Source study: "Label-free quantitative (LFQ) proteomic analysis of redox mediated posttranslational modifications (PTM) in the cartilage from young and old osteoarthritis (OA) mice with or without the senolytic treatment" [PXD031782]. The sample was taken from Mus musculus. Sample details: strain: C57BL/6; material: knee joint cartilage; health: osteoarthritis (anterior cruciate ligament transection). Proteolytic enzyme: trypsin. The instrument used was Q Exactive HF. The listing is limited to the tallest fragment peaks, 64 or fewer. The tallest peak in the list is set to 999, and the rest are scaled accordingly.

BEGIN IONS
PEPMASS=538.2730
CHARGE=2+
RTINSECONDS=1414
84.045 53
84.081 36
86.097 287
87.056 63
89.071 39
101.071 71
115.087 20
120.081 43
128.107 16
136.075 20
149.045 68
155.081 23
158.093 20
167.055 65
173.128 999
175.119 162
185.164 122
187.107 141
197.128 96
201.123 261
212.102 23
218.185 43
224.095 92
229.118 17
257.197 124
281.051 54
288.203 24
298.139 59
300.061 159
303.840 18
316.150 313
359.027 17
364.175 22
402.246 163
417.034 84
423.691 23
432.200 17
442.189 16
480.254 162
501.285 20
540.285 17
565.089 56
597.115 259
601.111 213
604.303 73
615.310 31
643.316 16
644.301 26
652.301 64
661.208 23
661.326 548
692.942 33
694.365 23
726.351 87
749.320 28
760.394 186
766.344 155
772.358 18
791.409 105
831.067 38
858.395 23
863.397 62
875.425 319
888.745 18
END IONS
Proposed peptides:
1. SLDVGSDNIR | 0.99
PTMs: none | Mass error: +0.8 ppm | Share of listed intensity explained: 55% | Backbone bonds with an ion: 7 of 9 | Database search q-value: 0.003 | Taxon: Mus musculus | Precursor neutral mass: 1074.531 Da | Specificity: one end was not made by the enzyme | Residues whose order the peaks leave open: S1-L2, S6-D7
Peak assignments: 173.128 a2, 661.326 y6, 875.425 y8, 316.150 b3, 86.097 imm. L/I, 201.123 b2, 760.394 y7, 402.246 y3, 175.119 y1, 604.303 y5, 87.056 imm. N, 298.139 b3-H2O, 644.301 y6-NH3, 288.203 y2, 858.395 y8-NH3, 158.093 y1-NH3, 229.118 internal LD, 643.316 y6-H2O